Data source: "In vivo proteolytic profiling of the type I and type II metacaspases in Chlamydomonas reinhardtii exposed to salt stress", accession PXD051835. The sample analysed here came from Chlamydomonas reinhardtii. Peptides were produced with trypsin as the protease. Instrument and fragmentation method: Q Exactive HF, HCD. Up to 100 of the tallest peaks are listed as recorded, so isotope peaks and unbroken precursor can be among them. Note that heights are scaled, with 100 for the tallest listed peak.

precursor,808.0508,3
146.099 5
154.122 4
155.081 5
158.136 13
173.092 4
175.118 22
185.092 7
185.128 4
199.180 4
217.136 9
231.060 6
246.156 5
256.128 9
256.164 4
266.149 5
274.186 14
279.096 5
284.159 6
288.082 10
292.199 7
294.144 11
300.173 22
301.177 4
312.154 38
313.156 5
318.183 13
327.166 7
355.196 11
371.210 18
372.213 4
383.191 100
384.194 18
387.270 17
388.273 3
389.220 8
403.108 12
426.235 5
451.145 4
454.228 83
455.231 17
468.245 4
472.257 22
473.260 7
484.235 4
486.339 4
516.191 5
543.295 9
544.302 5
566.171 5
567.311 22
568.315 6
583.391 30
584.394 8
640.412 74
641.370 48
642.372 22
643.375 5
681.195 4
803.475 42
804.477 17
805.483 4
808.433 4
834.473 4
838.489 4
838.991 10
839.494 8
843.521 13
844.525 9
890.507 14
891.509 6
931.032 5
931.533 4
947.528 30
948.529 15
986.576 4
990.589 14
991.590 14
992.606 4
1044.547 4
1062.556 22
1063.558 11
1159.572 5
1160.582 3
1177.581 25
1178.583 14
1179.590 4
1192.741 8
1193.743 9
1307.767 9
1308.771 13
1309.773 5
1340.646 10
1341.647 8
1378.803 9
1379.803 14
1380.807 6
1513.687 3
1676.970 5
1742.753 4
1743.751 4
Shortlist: {"[Gln->pyro-Glu]-QSIAALLDDGDYDDGSYGPVLVR": 0.99}
Mods: cyclisation to pyroglutamate on the N-terminus
Calculated mass: 2421.1336 Da
Error: -1.2 ppm
Backbone bonds with an ion: 17 of 22
Taxon: Chlamydomonas reinhardtii
Measured neutral mass: 2421.131 Da
Residues the ladder does not order: Q1-I3, D8-D11
Peak identities: int(GP) at 155.081; y(1) at 175.118; int(IA) at 185.128; int(DD) at 231.060; int(IAA) at 256.164; y(2) at 274.186; int(DY) at 279.096; a(3) at 284.159; int(DDG) at 288.082; y(5)(2+) at 292.199; b(3)-18 at 294.144; b(3) at 312.154; b(3) 13C at 313.156; a(4) at 355.196; b(4) at 383.191; b(4) 13C at 384.194; y(3) at 387.270; y(3) 13C at 388.273; int(DDGD) at 403.108; a(5) at 426.235; int(DGDY) at 451.145; b(5) at 454.228; b(5) 13C at 455.231; y(4) at 486.339; b(6) at 567.311; b(6) 13C at 568.315; y(5) at 583.391; y(5) 13C at 584.394; y(6) at 640.412; y(7) at 803.475; y(7) 13C at 804.477; y(7) 13C2 at 805.483; y(8) at 890.507; y(8) 13C at 891.509; y(9) at 947.528; y(9) 13C at 948.529; y(10)-18 at 1044.547; y(10) at 1062.556; y(10) 13C at 1063.558; y(11)-18 at 1159.572; y(11)-18 13C at 1160.582; y(11) at 1177.581; y(11) 13C at 1178.583; y(11) 13C2 at 1179.590; y(12) at 1340.646; y(12) 13C at 1341.647; y(16) at 1742.753; y(16) 13C at 1743.751